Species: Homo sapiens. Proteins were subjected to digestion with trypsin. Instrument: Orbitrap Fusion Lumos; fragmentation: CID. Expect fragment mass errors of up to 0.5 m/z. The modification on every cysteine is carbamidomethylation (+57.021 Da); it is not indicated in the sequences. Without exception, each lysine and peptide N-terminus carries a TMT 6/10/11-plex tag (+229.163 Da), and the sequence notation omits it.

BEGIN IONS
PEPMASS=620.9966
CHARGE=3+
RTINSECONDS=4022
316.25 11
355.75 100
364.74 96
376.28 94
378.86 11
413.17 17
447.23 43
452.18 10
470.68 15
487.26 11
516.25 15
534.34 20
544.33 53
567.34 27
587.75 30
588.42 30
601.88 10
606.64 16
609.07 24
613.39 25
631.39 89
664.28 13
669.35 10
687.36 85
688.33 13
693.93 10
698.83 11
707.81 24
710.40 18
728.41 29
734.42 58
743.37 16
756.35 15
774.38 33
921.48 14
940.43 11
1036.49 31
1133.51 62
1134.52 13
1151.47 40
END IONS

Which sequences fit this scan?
{"GEATVSFDD[Dehydrated]PPSAK": 0.85}

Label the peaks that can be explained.
mz,ion
316.25,y4++
364.74,y5++
376.28,y1
413.17,y6++
447.23,y2
452.18,b7-H2O++
470.68,y7++
487.26,b3
516.25,y3-H2O
534.34,y3
544.33,y8++
567.34,b9++
587.75,y9++
613.39,y4-H2O
631.39,y4
664.28,b11++
669.35,b5-H2O
687.36,b5
688.33,b5 isotope
698.83,b12-H2O++
707.81,b12++
710.40,y5-H2O
728.41,y5
734.42,b13-H2O++
743.37,b13++
756.35,b6-H2O
774.38,b6
921.48,b7
940.43,y7
1036.49,b8
1133.51,b9
1134.52,b9 isotope

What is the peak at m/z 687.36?
The ion at m/z 687.36 is b5, corresponding to the first 5 residues (GEATV), charge 1+.

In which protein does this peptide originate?
RNA-binding protein FUS (FUS, P35637), residues 335 to 348 (shared; other genes: 1).

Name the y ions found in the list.
y1, y2, y3, y4, y5, y6, y7, y8 and y9.